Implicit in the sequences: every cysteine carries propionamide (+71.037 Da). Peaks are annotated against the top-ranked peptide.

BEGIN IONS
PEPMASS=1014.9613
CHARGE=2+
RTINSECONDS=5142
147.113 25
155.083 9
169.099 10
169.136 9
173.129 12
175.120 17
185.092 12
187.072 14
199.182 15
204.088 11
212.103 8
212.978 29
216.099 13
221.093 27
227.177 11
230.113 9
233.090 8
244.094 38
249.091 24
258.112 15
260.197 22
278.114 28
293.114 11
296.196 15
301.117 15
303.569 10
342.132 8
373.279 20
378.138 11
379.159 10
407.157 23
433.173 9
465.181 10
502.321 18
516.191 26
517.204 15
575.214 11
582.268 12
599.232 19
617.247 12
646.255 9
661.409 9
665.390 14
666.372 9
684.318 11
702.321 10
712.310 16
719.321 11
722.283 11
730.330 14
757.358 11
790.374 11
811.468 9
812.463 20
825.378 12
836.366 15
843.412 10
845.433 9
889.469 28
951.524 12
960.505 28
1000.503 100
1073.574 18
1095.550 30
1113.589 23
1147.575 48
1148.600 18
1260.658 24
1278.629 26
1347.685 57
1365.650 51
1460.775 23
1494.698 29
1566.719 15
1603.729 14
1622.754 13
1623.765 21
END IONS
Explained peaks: 147.113 [y1] | 260.197 [y2] | 373.279 [y3] | 502.321 [y4] | 665.390 [y5] | 812.463 [y6] | 1147.575 [y9] | 1278.629 [y10] | 1365.650 [y11] | 1494.698 [y12] | 1622.754 [y14] | 221.093 [b2] | 278.114 [b3] | 407.157 [b4] | 517.204 [b6-H2O] | 646.255 [b7-H2O] | 379.159 [a4] | 244.094 [internal GGE] | 301.117 [internal GGEG] | 1623.765 [y14 13C]
Putative peptide: YGGEGAESMMGFFYELLK, probability 99%
Formula: C93H133N19O28S2
Calculated mass: 2027.9009 Da
Error: +3.5 ppm
Cleavages seen: 13 of 17
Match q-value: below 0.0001
Protein: 2-oxoadipate dehydrogenase complex component E1 (DHTKD1, A0A3Q1M6S6)
Species: Bos taurus
Stretches of unproven order: Y1-G2, G5-A6, M10-F12
Apparently also in the isolation window: M(+15.99)TENTFIPTSDDTLISFLPLAHMFER (3+), giving 175.120 [y1] | 249.091 [b2] | 582.268 [y4] | 1000.503 [y8] | 1113.589 [y9] | 1260.658 [y10] | 1347.685 [y11] | 1460.775 [y12]

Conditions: Origin (species): Bos taurus. Experimental condition: strain: German Holstein; material: kidney cortex and medulla; medium: total mixed ration, 15% crude protein. Proteolytic enzyme: trypsin. Spectra from Q Exactive HF.